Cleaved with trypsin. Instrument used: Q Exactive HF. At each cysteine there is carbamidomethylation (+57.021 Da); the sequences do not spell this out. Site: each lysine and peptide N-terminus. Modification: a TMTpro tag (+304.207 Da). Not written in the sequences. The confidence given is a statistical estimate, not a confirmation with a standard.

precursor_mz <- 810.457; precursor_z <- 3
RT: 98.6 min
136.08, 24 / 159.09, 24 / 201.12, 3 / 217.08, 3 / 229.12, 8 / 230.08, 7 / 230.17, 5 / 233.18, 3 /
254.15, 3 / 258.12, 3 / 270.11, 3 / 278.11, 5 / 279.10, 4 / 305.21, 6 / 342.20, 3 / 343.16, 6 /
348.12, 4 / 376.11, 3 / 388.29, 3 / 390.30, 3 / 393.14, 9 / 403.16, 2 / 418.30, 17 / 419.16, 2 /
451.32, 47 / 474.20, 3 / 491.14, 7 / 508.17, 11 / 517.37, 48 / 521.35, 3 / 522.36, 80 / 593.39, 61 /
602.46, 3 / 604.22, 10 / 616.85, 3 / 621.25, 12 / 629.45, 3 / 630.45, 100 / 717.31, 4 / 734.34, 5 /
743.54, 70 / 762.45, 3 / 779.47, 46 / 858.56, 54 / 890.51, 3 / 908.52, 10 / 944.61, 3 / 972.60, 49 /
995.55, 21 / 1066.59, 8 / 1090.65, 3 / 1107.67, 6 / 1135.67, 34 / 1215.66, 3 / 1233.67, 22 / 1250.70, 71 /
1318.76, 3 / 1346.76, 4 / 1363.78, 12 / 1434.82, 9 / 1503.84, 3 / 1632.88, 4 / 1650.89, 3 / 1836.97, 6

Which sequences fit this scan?
- LVILDNYDLASEWAAK | 0.99

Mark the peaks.
451.32 y(1) +K, 522.36 y(2) +A, 593.39 y(3) +A, 779.47 y(4) +W, 908.52 y(5) +E, 995.55 y(6) +S, 1066.59 y(7) +A, 418.30 b(1) +L, 517.37 b(2) +V, 630.45 b(3) +I, 743.54 b(4) +L, 858.56 b(5) +D, 972.60 b(6) +N, 1135.67 b(7) +Y, 1250.70 b(8) +D, 1363.78 b(9) +L, 1434.82 b(10) +A, 1650.89 b(12) +SE, 1836.97 b(13) +W, 762.45 y(4)-NH3, 890.51 y(5)-H2O, 1233.67 b(8)-NH3, 1346.76 b(9)-NH3, 1503.84 b(11)-H2O, 1632.88 b(12)-H2O, 390.30 a(1), 602.46 a(3), 944.61 a(6), 1107.67 a(7), 201.12 LD-CO internal, 217.08 SE internal, 229.12 LD internal, 230.08 DN internal, 258.12 WA internal, 278.11 NY internal, 279.10 YD internal, 342.20 ILD internal, 343.16 LDN internal, 393.14 DNY internal, 403.16 SEW internal, 474.20 ASEW internal, 508.17 DNYD internal, 136.08 immonium Y, 159.09 immonium W, 305.21 cleaved tag

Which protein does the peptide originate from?
Glucosamine-6-phosphate isomerase (Gnpda2, F7FL82), residues 3 to 18.

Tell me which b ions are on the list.
b1, b2, b3, b4, b5, b6, b7, b8, b9, b10, b12 and b13.